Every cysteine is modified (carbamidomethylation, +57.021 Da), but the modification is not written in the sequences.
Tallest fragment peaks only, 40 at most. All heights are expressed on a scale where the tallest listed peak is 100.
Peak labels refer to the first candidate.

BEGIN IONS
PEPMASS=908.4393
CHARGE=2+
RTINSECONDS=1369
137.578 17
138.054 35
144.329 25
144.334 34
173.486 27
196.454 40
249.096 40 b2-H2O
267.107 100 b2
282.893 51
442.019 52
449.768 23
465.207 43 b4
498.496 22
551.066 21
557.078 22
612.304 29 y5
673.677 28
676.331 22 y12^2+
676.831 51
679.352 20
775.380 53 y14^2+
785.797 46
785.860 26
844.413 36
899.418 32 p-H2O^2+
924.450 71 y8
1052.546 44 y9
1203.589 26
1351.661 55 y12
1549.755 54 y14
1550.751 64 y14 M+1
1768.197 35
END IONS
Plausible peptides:
- (ac)-SHPTPSDKPTNPENPR: very likely
Modified residues: acetylation on the N-terminus
Monoisotopic mass: 1814.8547 Da
Precursor error: +5.1 ppm
Intensity explained: 49%
Observed mass: 1814.864 Da
Residues whose order the peaks leave open: S1-H2, P3-T4, P5-D7, P9-N11, P12-R16

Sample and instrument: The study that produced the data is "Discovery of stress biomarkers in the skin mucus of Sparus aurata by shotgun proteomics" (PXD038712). This sample is of Sparus aurata origin. Sample details: material: skin mucus; treatment: hypoxia. Digest: trypsin. Measured on Q Exactive.